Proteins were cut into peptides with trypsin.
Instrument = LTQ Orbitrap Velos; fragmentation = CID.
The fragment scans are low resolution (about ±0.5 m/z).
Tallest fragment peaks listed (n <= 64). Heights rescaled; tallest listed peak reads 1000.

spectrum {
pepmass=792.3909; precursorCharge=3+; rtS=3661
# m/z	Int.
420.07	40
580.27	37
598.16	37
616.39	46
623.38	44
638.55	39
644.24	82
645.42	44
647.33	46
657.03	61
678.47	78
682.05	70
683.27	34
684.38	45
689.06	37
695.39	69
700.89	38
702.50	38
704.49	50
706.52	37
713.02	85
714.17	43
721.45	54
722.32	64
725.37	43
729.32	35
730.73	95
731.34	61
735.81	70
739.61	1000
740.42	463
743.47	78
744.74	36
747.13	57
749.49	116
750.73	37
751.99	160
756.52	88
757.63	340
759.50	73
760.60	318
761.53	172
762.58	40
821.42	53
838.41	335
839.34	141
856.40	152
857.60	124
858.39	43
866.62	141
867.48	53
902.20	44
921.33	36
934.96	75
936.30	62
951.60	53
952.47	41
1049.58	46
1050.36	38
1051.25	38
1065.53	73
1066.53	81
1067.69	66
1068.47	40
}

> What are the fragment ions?
b5 at 644.24, b5 13C at 645.42, b12++ at 713.02, y6-NH3 at 722.32, y13++ at 760.60, y7-NH3 at 821.42, y7 at 838.41, y7 13C at 839.34, b7 at 856.40, y15++ at 866.62, y16++ at 934.96, y8 at 951.60, y8 13C at 952.47, y9 at 1065.53

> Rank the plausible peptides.
1. YLTEHPDPNNENIVGYNNK(+8.01)K(+8.01), almost certain

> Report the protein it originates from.
Pre-mRNA-processing-splicing factor 8 (PRPF8, Q6P2Q9), residues 1113 to 1132.

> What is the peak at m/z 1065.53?
The signal at m/z 1065.53 is annotated y9: the last 9 residues (NIVGYNNKK), charge 1+.

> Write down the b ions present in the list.
b5, b7 and b12.

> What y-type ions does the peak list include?
y7, y8, y9, y13, y15 and y16.